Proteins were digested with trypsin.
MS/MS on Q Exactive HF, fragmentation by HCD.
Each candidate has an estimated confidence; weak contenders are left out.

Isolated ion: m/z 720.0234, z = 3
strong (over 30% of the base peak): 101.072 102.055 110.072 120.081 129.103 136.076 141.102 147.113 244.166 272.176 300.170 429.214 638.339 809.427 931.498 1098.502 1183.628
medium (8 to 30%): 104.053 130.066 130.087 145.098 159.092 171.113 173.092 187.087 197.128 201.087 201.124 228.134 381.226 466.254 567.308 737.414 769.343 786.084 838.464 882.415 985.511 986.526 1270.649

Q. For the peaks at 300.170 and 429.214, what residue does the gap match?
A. Gap: 129.044 | Match: glutamate (E) | Residue mass: 129.043

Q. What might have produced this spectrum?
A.
  LWEVQCESPTFTVAWHPK: 99%

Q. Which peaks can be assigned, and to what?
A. 120.081 [imm F]; 300.170 [b2]; 110.072 [imm H]; 272.176 [a2]; 102.055 [imm E]; 1183.628 [y10]; 147.113 [y1]; 244.166 [y2]; 129.103 [y1-H2O]; 429.214 [b3]; 638.339 [y5]; 101.072 [imm Q]; 838.464 [y7]; 159.092 [imm W]; 737.414 [y6]; 130.087 [y1-NH3]; 381.226 [y3]; 1270.649 [y11]; 567.308 [y4]; 201.124 [internal-TV]; 985.511 [y8]; 171.113 [internal-VA]; 228.134 [internal-VQ]

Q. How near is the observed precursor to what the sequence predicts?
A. Error +6.0 ppm vs. calculated m/z 720.0191.

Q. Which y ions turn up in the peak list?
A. y1, y2, y3, y4, y5, y6, y7, y8, y10 and y11.

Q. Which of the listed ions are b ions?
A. b2 and b3.

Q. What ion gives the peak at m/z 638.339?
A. The peak at m/z 638.339 is assigned to y5, which represents the last 5 residues (AWHPK), charge 1+.